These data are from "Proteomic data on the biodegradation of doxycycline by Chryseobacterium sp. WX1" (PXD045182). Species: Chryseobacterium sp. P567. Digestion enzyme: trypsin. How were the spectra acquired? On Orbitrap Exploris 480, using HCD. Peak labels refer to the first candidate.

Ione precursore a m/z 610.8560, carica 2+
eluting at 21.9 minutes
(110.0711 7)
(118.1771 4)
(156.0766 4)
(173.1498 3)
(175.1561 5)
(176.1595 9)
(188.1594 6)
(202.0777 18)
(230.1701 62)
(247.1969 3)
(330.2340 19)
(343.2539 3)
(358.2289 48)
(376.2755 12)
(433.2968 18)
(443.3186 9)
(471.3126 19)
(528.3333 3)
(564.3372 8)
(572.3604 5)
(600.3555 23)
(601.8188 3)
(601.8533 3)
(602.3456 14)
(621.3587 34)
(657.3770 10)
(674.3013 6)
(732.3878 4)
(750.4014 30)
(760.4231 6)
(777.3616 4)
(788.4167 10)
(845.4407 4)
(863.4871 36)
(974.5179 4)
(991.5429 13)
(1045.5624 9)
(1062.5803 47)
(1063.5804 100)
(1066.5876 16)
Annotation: [(376.2755, "y1 +K[TMT6plex]"), (433.2968, "y2 +G"), (564.3372, "y3 +M"), (621.3587, "y4 +G"), (750.4014, "y5 +E"), (863.4871, "y6 +I"), (358.2289, "b1 +[TMT6plex]-Q"), (471.3126, "b2 +I"), (600.3555, "b3 +E"), (657.3770, "b4 +G"), (788.4167, "b5 +M"), (845.4407, "b6 +G"), (732.3878, "y5-H2O"), (330.2340, "a1"), (443.3186, "a2"), (572.3604, "a3"), (760.4231, "a5"), (601.8533, "parent-H2O 2+"), (602.3456, "parent-NH3 2+"), (230.1701, "intact tag")]
Match: [TMT6plex]-QIEGMGK[TMT6plex] - 0.99
Modifications: a TMT 6/10/11-plex tag on the N-terminus and a TMT 6/10/11-plex tag on K7
Monoisotopic mass: 1219.7000 Da
Bond coverage: 6 of 6
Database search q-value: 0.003
Observed mass: 1219.697 Da